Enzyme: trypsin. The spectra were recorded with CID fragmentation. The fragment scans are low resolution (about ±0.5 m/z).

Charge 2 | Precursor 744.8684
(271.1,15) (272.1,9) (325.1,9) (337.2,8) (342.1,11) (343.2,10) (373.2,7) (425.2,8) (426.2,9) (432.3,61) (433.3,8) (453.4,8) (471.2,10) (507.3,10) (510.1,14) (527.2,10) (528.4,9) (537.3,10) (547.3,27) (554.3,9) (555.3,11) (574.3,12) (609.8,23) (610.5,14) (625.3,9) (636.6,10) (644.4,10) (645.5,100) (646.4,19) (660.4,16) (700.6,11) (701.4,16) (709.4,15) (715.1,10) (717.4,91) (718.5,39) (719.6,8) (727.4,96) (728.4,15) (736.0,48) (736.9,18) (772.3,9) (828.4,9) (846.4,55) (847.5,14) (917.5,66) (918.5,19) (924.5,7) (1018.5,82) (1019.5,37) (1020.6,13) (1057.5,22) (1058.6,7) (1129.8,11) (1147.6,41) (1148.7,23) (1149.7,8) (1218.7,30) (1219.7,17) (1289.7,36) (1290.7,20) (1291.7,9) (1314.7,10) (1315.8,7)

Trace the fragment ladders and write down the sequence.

Precursor m/z 744.8684, charge 2+, neutral mass 1487.722 Da.

y-ion series, C-terminus onward, starting at 19.018 (water plus a proton):
y ion 432.3: +413.3 = an unassigned stretch
y ion 547.3: +115.0 = D
y ion 660.4: +113.1 = L/I
y ion 717.4: +57.0 = G
y ion 846.4: +129.0 = E
y ion 917.5: +71.1 = A
y ion 1018.5: +101.0 = T
y ion 1147.6: +129.1 = E
y ion 1218.7: +71.1 = A
y ion 1289.7: +71.0 = A
Spacing between the final y ion and MH+: 199.0 = a gap that could be A + K/Q

From a start of one proton (1.007), the b ions read from the N-terminal end:
b ion 271.1: +270.1 = a gap that could be N + R
b ion 342.1: +71.0 = A
b ion 471.2: +129.1 = E
b ion 772.3: +301.1 = a gap that could be D + W
b ion 1057.5: +285.2 = a gap that could be E + R, or V + W
b ion 1314.7: +257.2 = a gap that could be A + W, or C(+57.02) + P, or E + K/Q, or R + T
Going from the last b ion to the whole peptide (MH+ minus water): 156.0 = R

Sequence with mass gaps: {199.0}AAETAEGLD{257.2}R. L is written for L/I.

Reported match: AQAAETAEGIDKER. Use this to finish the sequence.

- AQ: calculated 199.096, observed 199.0
- KE: calculated 257.138, observed 257.2
The peptide's calculated mass is 1487.722 Da.

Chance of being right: 0.99
Peak identities: 432.3 y3, 547.3 y4, 660.4 y5, 717.4 y6, 846.4 y7, 917.5 y8, 1018.5 y9, 1147.6 y10, 574.3 y10++, 1218.7 y11, 609.8 y11++, 1289.7 y12, 645.5 y12++, 709.4 y13++, 271.1 b3, 342.1 b4, 471.2 b5, 772.3 b8, 1057.5 b11, 1314.7 b13, 828.4 y7-H2O, 325.1 b4-NH3, 453.4 b5-H2O, 554.3 b6-H2O, 555.3 b6-NH3, 625.3 b7-H2O, 924.5 b10-H2O, 736.0 precursor-H2O++, 433.3 y3 13C, 718.5 y6 13C, 847.5 y7 13C, 918.5 y8 13C, 1019.5 y9 13C, 1058.6 b11 13C, 1148.7 y10 13C, 1219.7 y11 13C, 1290.7 y12 13C, 1315.8 b13 13C